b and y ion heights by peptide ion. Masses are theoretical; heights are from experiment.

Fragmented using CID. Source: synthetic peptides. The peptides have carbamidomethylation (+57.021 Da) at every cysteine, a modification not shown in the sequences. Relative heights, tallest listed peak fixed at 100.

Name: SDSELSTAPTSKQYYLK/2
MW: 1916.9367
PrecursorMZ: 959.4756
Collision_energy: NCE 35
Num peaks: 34
419.14 2 b4
423.26 3 y3
515.78 3 y8++
532.22 3 b5
564.31 1 y9++
586.32 4 y4
599.83 1 y10++
619.26 2 b6
650.35 2 y11++
693.87 7 y12++
714.38 5 y5
720.30 2 b7
748.35 3 b14++
750.41 11 y13++
791.34 4 b8
814.93 2 y14++
829.88 3 b15++
842.48 4 y6
858.45 33 y15++
886.42 6 b16++
888.39 1 b9
929.51 13 y7
1030.56 3 y8
1076.47 1 b11
1127.61 100 y9
1198.65 34 y10
1204.57 1 b12
1299.69 22 y11
1332.63 4 b13
1386.73 23 y12
1495.69 6 b14
1499.81 4 y13
1658.75 5 b15
1771.84 5 b16

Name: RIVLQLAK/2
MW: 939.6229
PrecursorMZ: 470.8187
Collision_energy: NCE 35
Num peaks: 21
147.11 16 y1
218.15 23 y2
230.15 1 y4++
241.68 1 b4++
270.19 1 b2
286.69 1 y5++
305.71 16 b5++
331.23 16 y3
336.23 1 y6++
362.25 7 b6++
369.26 13 b3
392.77 1 y7++
397.77 5 b7++
459.29 7 y4
482.34 20 b4
572.38 8 y5
610.40 84 b5
671.45 5 y6
723.49 78 b6
784.53 8 y7
794.52 100 b7

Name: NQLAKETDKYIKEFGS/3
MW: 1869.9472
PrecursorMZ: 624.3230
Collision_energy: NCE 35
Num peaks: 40
243.11 24 b2
278.17 1 b5++
284.14 1 y5++
310.14 3 y3
356.19 19 b3
393.21 1 b7++
422.22 6 y7++
427.23 5 b4
439.18 3 y4
450.72 2 b8++
486.26 25 y8++
514.77 6 b9++
543.78 11 y9++
555.32 5 b5
567.28 35 y5
594.30 33 y10++
596.30 42 b10++
652.85 12 b11++
658.82 14 y11++
680.36 41 y6
684.37 12 b6
716.89 6 b12++
722.87 15 y12++
758.39 99 y13++
781.41 14 b13++
785.42 3 b7
814.93 100 y14++
843.42 52 y7
854.95 18 b14++
878.96 4 y15++
883.46 27 b15++
900.44 24 b8
971.52 8 y8
1028.54 8 b9
1086.55 1 y9
1187.59 3 y10
1191.60 2 b10
1304.68 1 b11
1316.64 1 y11
1515.77 1 y13

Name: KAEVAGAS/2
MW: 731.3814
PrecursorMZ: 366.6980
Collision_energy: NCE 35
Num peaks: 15
106.05 10 y1
177.09 5 y2
200.14 6 b2
234.11 11 y3
250.15 2 b5++
305.15 27 y4
314.18 25 b7++
329.18 23 b3
404.21 12 y5
428.25 36 b4
499.29 30 b5
533.26 5 y6
556.31 18 b6
604.29 5 y7
627.35 100 b7

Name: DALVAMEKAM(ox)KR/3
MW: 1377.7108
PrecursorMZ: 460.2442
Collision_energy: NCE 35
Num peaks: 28
152.11 1 y2++
175.12 5 y1
187.07 18 b2
225.63 1 y3++
261.15 2 y4++
300.16 26 b3
303.21 3 y2
325.19 9 y5++
389.72 10 y6++
399.22 14 b4
429.72 4 b8++
450.25 4 y3
465.24 1 b9++
470.26 3 b5
490.75 92 y8++
521.29 4 y4
540.29 100 y9++
596.83 79 y10++
601.30 2 b6
602.81 2 b11++
632.35 2 y11++
649.38 2 y5
730.34 1 b7
778.42 1 y6
858.44 1 b8
909.46 1 y7
980.50 1 y8
1076.51 1 b10

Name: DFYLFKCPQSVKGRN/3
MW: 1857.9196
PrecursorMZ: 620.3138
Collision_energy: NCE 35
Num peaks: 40
173.60 1 y3++
237.64 1 y4++
263.10 22 b2
287.18 1 y5++
289.16 2 y2
330.69 2 y6++
346.18 9 y3
394.72 1 y7++
426.17 39 b3
443.25 7 y8++
474.28 14 y4
487.73 2 b7++
523.26 26 y9++
536.25 2 b8++
539.25 14 b4
573.35 9 y5
587.31 41 y10++
600.28 9 b9++
643.80 10 b10++
660.38 1 y6
660.85 100 y11++
686.32 10 b5
693.33 2 b11++
717.39 95 y12++
757.38 1 b12++
785.89 1 b13++
788.44 4 y7
798.92 81 y13++
814.41 3 b6
863.94 9 b14++
872.45 1 y14++
885.49 17 y8
974.44 5 b7
1045.52 7 y9
1071.50 1 b8
1173.62 1 y10
1199.56 1 b9
1286.59 1 b10
1320.68 1 y11
1385.66 1 b11